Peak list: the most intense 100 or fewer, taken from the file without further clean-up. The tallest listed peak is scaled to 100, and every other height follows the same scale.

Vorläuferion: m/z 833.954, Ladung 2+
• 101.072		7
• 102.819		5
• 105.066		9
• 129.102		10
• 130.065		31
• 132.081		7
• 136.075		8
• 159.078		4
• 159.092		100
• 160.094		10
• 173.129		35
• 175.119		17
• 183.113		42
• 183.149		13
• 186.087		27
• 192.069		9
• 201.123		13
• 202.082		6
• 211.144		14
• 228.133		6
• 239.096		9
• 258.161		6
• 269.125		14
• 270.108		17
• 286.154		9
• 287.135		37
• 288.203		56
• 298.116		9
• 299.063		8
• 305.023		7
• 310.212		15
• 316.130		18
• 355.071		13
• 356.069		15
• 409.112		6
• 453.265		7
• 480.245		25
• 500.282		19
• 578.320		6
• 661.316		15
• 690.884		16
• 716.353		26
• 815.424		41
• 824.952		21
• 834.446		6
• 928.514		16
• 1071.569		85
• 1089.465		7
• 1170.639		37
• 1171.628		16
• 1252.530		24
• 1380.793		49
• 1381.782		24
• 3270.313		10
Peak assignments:
| m/z | ion |
|---|---|
| 1071.569 | y9 |
| 288.203 | y2 |
| 815.424 | y7 |
| 1170.639 | y10 |
| 287.135 | b3 |
| 186.087 | b2 |
| 716.353 | y6 |
| 480.245 | b5-NH3 |
| 824.952 | precursor-H2O²⁺ |
| 500.282 | y4 |
| 270.108 | b3-NH3 |
| 175.119 | y1 |
| 690.884 | y12²⁺ |
| 928.514 | y8 |
| 310.212 | PLV internal |
| 211.144 | PL internal |
| 269.125 | b3-H2O |
| 183.149 | PL-CO internal |
| 101.072 | a1 |
Suggested sequence: QGTPLVE(me)IVSEPDIR
How sure: 90%
Lower-ranked matches: none found
Mods: methylation on E7
Calculated monoisotopic mass: 1665.8938 Da
Matched intensity: 47%
Bond coverage: 10 of 14
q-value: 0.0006
Species: Bacillus subtilis
Measured neutral mass: 1665.893 Da

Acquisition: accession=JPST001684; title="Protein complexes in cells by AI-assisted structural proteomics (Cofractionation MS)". Sample organism: Bacillus subtilis subsp. subtilis str. 168. Sample details: strain: 168. Digested with trypsin. Spectrometer: Q Exactive.